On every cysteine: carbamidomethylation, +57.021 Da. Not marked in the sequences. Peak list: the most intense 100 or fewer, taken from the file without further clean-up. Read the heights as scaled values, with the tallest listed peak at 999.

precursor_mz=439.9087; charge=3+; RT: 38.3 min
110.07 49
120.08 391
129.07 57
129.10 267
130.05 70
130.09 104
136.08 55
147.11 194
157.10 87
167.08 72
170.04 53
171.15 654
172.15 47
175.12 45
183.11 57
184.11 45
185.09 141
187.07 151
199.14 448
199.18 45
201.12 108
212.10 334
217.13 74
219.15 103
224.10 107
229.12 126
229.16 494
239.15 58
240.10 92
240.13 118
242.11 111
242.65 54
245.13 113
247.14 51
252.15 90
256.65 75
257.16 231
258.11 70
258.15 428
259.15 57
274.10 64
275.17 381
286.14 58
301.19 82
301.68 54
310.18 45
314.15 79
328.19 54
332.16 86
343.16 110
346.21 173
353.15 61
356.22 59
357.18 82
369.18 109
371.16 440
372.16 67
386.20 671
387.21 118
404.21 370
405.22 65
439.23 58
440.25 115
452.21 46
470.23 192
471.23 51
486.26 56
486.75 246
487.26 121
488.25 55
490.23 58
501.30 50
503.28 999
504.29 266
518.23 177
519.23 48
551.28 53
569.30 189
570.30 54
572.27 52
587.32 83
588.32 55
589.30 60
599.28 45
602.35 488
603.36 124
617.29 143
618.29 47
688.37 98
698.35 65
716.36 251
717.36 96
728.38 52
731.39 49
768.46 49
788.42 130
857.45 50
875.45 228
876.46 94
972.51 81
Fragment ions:
| m/z | ion |
|---|---|
| 147.11 | y1 |
| 275.17 | y2 |
| 404.21 | y3 |
| 503.28 | y4 |
| 252.15 | y4^2 |
| 602.35 | y5 |
| 301.68 | y5^2 |
| 731.39 | y6 |
| 788.42 | y7 |
| 875.45 | y8 |
| 972.51 | y9 |
| 486.75 | y9^2 |
| 199.14 | b2 |
| 346.21 | b3 |
| 587.32 | b6 |
| 716.36 | b7 |
| 129.10 | y1-H2O |
| 130.09 | y1-NH3 |
| 257.16 | y2-H2O |
| 258.15 | y2-NH3 |
| 386.20 | y3-H2O |
| 486.26 | y4-NH3 |
| 551.28 | y10-H2O^2 |
| 698.35 | b7-H2O |
| 171.15 | a2 |
| 688.37 | a7 |
| 157.10 | int(PS-CO) |
| 167.08 | int(PS-H2O) |
| 185.09 | int(PS) |
| 187.07 | int(GE) |
| 201.12 | int(EV-CO) |
| 217.13 | int(FP-CO) |
| 219.15 | int(VF-CO) |
| 224.10 | int(PSG-H2O) |
| 229.12 | int(EV) |
| 240.10 | int(EQ-H2O) |
| 242.11 | int(PSG) |
| 245.13 | int(FP) |
| 247.14 | int(VF) |
| 258.11 | int(EQ) |
| 274.10 | int(SGE) |
| 286.14 | int(GEV) |
| 310.18 | int(EVV-H2O) |
| 314.15 | int(FPS-H2O) |
| 328.19 | int(EVV) |
| 332.16 | int(FPS) |
| 357.18 | int(VEQ) |
| 371.16 | int(PSGE) |
| 470.23 | int(PSGEV) |
| 569.30 | int(PSGEVV) |
| 120.08 | imm F |
| 172.15 | a2 iso1 |
| 259.15 | y2-NH3 iso1 |
| 387.21 | y3-H2O iso1 |
| 405.22 | y3 iso1 |
| 471.23 | int(PSGEV) iso1 |
| 487.26 | y9^2 iso1 |
| 504.29 | y4 iso1 |
| 570.30 | int(PSGEVV) iso1 |
| 588.32 | b6 iso1 |
| 603.36 | y5 iso1 |
| 717.36 | b7 iso1 |
| 876.46 | y8 iso1 |
Putative IDs:
1. VVFPSGEVVEQK | 99%
Modifications: none
Elemental formula: C60H96N14O19
Precursor error: +5.0 ppm
Matched intensity: 78%
Protein match: rRNA methyltransferase 3, mitochondrial (MRM3, Q9HC36)
Position in protein: 40-51
Organism: Homo sapiens
Order not fixed by the main ion series: none

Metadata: Species sampled: Homo sapiens. Enzyme used for proteolysis: trypsin. Fragmentation by HCD.